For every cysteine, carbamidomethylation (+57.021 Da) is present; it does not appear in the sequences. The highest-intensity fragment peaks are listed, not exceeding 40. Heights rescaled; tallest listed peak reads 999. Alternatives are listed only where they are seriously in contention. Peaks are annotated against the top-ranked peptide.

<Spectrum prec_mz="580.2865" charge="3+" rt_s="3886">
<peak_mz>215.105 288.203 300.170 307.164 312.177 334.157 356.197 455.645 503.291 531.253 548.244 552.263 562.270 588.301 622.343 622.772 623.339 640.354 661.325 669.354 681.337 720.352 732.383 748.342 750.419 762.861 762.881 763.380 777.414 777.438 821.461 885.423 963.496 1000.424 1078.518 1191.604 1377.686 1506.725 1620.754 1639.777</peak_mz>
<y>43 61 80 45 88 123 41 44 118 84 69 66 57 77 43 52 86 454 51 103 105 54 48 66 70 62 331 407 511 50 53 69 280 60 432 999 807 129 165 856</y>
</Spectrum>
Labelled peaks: 215.105 [b2] | 288.203 [y2] | 300.170 [int(WL)] | 334.157 [int(FW)] | 503.291 [y4] | 531.253 [y8-NH3++] | 548.244 [b4] | 562.270 [int(DFWL)] | 622.343 [y5-H2O] | 640.354 [y5] | 762.881 [y11++] | 763.380 [y11++ iso1] | 777.414 [y6] | 963.496 [y7] | 1078.518 [y8] | 1191.604 [y9] | 1377.686 [y10] | 1506.725 [y11-H2O] | 1639.777 [y12]
Best match: VDFWLDWHHTNLR
Confidence: 99%
Elemental formula: C82H111N23O20 | Monoisotopic mass: 1737.8376 Da | Matched intensity: 80% | Backbone bonds with an ion: 10 of 12 | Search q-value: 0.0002

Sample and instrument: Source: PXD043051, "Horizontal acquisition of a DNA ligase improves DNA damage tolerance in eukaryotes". The specimen is from Adineta vaga. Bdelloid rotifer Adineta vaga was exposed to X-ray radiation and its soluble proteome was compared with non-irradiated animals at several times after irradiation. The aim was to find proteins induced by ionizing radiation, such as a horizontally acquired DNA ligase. Sample conditions: material: whole animal soluble protein extract. The proteins had been digested by trypsin. MS used: timsTOF Pro.